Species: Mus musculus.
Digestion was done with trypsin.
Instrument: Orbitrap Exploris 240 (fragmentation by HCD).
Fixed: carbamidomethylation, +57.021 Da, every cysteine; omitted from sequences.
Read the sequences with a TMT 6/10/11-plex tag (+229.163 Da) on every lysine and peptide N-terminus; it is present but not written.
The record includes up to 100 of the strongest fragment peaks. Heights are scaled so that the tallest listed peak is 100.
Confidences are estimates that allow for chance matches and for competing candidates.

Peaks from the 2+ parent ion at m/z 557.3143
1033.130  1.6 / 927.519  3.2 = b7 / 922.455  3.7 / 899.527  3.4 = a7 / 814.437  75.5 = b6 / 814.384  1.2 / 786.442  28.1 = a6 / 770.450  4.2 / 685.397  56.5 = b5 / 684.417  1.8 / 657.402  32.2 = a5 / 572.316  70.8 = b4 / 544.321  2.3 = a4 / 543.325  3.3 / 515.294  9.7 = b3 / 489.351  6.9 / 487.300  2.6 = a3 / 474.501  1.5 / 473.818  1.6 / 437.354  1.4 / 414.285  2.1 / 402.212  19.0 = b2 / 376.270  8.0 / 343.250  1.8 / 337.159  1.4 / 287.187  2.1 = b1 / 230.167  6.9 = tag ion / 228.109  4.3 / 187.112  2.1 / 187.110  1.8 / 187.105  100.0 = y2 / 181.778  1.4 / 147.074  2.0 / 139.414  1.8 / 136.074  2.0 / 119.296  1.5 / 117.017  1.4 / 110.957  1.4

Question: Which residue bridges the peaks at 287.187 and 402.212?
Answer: The gap equals 115.025 and corresponds to aspartate (D), which has a residue mass of 115.027.

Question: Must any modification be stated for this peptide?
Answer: No reportable modification.

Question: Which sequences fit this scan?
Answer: GDLGIEIPA
Certainty: 99%

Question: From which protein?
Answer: Pyruvate kinase PKM (Pkm, P52480), residues 295 to 303 (other genes whose proteins hold it: 1).

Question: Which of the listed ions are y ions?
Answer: y2.

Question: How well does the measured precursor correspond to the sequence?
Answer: The calculated m/z is 557.3213, so the error is -12.5 ppm.

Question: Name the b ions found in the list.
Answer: b1, b2, b3, b4, b5, b6 and b7.